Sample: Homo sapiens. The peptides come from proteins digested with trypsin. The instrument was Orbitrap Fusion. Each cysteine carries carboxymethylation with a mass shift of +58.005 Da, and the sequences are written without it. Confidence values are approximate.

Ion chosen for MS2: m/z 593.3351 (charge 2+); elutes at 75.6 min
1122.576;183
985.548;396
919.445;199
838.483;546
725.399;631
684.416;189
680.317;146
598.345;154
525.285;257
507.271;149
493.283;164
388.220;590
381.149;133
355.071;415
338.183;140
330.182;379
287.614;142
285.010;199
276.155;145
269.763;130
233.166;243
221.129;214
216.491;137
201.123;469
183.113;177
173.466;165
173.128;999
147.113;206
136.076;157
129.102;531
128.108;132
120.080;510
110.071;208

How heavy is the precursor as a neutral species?
1184.656 Da, which is the difference m/z − 1.00728 multiplied by 2.

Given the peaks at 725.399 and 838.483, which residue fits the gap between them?
The spacing comes out at 113.084. That corresponds to leucine or isoleucine (L/I), residue mass 113.084.

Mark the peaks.
110.07 Imm-H, 120.08 Imm-F, 129.10 y(1)-H2O, 147.11 y(1), 173.13 a(2), 183.11 b(2)-H2O, 201.12 b(2), 330.18 b(3)-H2O, 338.18 SIH internal, 388.22 y(4), 493.28 y(9)^2, 507.27 y(5)-H2O, 525.29 y(5), 725.40 y(7), 838.48 y(8), 985.55 y(9)

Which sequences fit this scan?
VTFLSIHPSGK
Probability: 99%

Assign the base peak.
The ion a(2) accounts for m/z 173.128: the first 2 residues (VT), charge 1+, minus CO.

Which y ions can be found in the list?
y1, y4, y5, y7, y8 and y9.

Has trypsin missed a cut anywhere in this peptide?
Count: 0.

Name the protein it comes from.
p21-activated protein kinase-interacting protein 1 (PAK1IP1, Q9NWT1), residues 126 to 136.